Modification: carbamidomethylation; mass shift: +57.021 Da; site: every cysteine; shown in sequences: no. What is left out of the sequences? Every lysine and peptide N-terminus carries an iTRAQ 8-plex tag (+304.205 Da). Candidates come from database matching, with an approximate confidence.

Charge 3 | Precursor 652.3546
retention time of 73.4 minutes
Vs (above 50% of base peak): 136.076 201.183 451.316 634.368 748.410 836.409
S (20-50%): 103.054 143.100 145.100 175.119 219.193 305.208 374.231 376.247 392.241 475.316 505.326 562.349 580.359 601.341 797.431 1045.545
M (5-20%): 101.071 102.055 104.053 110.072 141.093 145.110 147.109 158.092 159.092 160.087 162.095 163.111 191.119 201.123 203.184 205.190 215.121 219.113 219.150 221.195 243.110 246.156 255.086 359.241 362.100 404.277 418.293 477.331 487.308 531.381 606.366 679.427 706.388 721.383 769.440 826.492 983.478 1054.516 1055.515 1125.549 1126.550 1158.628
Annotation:
175.119  y1
246.156  y2
359.241  y3
601.341  y5
748.410  y6
1045.545  y9
1158.628  y10
392.241  b1
505.326  b2
634.368  b3
797.431  b4
158.092  y1-NH3
477.331  a2
769.440  a4
101.071  imm Q
102.055  imm E
136.076  imm Y
Likeliest peptide: SLEYLD[-18.0106]LSFNQIAR (0.75); alternatively SLEYLDLS[-18.0106]FNQIAR (0.10)
These differ only in where the modification sits.
Taxon: Homo sapiens
Neutral mass: 1954.042 Da

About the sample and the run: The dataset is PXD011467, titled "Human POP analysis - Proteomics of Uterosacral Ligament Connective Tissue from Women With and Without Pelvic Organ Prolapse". Organism: Homo sapiens. The sample: material: uterosacral ligament connective tissue. The digestion used trypsin. Instrument: Q Exactive.